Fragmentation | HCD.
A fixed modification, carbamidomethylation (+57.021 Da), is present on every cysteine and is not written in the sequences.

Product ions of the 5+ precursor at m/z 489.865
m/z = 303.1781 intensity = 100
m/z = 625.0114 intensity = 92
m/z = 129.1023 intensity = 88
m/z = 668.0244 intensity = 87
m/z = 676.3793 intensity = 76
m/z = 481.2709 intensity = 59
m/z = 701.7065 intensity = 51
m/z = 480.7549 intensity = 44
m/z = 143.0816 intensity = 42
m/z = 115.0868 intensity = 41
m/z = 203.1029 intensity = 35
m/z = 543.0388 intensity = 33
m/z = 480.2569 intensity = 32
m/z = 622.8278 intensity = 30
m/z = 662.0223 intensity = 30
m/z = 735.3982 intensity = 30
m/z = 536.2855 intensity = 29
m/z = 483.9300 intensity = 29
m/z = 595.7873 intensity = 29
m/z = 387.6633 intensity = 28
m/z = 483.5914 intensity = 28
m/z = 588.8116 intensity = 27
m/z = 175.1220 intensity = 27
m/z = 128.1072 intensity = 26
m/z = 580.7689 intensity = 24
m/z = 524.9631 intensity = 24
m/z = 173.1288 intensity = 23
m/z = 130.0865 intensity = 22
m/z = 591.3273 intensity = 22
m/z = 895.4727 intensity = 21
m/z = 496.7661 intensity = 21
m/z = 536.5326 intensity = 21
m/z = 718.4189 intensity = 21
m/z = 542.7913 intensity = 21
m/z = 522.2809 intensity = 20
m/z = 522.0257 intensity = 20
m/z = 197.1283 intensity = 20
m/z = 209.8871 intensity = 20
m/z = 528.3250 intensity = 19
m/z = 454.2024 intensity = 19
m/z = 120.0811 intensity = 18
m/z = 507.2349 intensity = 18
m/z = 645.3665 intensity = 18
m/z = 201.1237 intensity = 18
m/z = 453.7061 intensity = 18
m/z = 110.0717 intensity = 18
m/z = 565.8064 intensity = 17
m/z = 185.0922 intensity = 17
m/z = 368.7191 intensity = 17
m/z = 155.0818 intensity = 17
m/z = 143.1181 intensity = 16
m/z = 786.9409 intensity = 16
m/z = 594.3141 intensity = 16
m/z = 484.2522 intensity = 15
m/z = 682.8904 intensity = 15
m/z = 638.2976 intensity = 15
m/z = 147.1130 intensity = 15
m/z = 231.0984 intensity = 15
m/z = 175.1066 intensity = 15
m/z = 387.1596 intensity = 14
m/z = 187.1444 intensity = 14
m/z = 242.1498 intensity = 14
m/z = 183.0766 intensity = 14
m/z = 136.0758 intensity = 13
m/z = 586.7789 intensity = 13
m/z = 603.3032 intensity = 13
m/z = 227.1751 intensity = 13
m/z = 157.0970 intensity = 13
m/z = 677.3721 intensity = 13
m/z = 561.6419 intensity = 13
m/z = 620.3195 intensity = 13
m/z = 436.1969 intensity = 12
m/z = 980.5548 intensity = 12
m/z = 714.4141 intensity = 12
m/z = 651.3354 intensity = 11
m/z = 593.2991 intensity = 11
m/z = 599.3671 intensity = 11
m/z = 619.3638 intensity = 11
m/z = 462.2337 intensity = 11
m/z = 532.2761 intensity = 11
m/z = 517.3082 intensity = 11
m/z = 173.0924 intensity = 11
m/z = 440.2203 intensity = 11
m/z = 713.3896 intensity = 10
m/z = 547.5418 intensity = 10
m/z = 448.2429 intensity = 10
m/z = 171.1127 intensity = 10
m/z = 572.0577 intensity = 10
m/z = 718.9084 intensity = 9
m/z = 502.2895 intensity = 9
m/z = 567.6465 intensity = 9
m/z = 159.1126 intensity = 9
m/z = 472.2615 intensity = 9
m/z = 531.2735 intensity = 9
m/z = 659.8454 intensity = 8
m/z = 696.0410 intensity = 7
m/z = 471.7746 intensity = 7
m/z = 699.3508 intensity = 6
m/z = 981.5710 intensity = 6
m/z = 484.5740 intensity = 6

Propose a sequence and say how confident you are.
AAVTTETAQHAQGAKPQVQPQKR (near certain)

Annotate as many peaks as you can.
y1 +R 175.1220
y4 +PQK 528.3250
y8 980.5548
y12^2 682.8904
y14^2 +HA 786.9409
y14^3 524.9631
y15^3 +Q 567.6465
y16^3 +A 591.3273
y17^3 +T 625.0114
y18^3 +E 668.0244
y19^3 +T 701.7065
b2 +AA 143.0816
b3 +V 242.1498
b18^2 895.4727
a2 115.0868
imm(H) 110.0717

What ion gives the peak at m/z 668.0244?
The peak at m/z 668.0244 is the ion y18^3, which here means the last 18 residues (ETAQHAQGAKPQVQPQKR), charge 3+.

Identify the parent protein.
Ferrochelatase, mitochondrial (FECH, P22830), residues 43 to 65.